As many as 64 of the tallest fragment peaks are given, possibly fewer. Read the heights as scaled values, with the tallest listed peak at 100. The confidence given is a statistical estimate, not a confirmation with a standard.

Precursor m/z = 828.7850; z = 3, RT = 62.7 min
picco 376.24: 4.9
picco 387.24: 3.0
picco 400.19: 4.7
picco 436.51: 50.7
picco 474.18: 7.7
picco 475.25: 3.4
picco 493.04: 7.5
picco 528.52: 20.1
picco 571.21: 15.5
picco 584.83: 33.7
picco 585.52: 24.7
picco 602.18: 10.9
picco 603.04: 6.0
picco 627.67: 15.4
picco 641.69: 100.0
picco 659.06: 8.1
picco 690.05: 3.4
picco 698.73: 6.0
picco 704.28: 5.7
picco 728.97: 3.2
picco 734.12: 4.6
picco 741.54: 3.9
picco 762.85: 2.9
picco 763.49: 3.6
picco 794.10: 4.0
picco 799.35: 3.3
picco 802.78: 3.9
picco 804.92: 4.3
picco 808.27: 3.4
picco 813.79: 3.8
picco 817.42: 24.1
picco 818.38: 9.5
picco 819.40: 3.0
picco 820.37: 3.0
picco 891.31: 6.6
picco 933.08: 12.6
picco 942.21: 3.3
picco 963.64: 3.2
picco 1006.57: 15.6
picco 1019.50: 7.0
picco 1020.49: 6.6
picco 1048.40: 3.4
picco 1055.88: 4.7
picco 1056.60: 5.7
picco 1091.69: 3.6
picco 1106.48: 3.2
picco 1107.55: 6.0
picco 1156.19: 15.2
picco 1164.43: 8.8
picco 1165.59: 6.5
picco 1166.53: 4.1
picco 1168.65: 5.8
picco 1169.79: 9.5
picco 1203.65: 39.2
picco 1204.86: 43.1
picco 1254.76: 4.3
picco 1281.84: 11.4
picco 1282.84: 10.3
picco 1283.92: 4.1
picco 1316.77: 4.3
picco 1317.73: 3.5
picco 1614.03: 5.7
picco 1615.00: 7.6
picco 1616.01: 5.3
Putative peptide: (+229.16)-C(+57.02)LRPDLAILPSSDLTEIGER - 99%
Monoisotopic mass: 2483.3257 Da
Precursor error: +3.0 ppm
Explained intensity: 54%
Cleavages seen: 10 of 19
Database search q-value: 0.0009
Organism: Homo sapiens
Assigned peaks:
b9++ 641.69
b5++ 436.51
y11 1203.65
b8++ 584.83
y7 817.42
b7++ 528.52
b9 1281.84
y11++ 602.18
b9 isotope 1282.84
y7 isotope 818.38
y12++ 659.06
y4 474.18
y9 1019.50
b8 1168.65
y6 704.28
y15 1614.03
y12 1316.77
y12 isotope 1317.73
b10++ 690.05
y19++ 1048.40
y10 1106.48

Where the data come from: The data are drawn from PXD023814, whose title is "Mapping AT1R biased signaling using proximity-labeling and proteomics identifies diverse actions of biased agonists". This sample is of Homo sapiens origin. Conditions of this sample: material: cells (streptavidin-enriched proximity-labeled proteins); genotype: doxycycline-inducible AT1R-APEX overexpression; extract: biotin-streptavidin enrichment; method: TMT multiplexed labeling, Orbitrap. Enzyme: trypsin. Fragmentation used: CID. Fragment tolerance: 0.5 m/z.